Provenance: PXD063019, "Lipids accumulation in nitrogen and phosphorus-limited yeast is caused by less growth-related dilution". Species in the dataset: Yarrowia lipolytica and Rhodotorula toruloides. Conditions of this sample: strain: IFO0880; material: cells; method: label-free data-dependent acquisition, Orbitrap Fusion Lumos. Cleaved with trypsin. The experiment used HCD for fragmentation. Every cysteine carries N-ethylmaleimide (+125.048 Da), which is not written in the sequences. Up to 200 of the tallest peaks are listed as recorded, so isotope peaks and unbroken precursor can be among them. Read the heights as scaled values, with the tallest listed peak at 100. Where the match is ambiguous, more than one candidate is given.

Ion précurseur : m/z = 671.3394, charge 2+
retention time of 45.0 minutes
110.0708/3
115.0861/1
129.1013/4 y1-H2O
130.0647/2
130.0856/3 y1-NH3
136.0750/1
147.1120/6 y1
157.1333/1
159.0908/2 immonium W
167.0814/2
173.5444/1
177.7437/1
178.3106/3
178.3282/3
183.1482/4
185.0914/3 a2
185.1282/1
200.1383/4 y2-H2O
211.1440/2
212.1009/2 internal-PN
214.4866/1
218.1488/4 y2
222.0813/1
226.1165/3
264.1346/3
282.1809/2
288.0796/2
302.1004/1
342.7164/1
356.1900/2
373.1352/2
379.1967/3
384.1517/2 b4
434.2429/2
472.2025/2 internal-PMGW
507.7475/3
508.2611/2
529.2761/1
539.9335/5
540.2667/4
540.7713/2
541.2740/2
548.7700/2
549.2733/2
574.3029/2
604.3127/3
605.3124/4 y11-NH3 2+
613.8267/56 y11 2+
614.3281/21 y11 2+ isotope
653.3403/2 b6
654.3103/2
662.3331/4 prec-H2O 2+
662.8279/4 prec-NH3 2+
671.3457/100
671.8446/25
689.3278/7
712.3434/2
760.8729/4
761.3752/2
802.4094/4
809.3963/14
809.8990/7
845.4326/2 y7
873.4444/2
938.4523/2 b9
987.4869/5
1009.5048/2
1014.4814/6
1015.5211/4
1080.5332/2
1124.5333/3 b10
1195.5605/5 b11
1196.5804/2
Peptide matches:
#1 DPNGIRPMGWAK: 99%
Modified residues: none
Elemental formula: C59H92N18O16S
Mass error: -1.3 ppm
Share of listed intensity explained: 34%
Bonds covered: 7 of 11
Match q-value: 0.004
Measured neutral mass: 1340.664 Da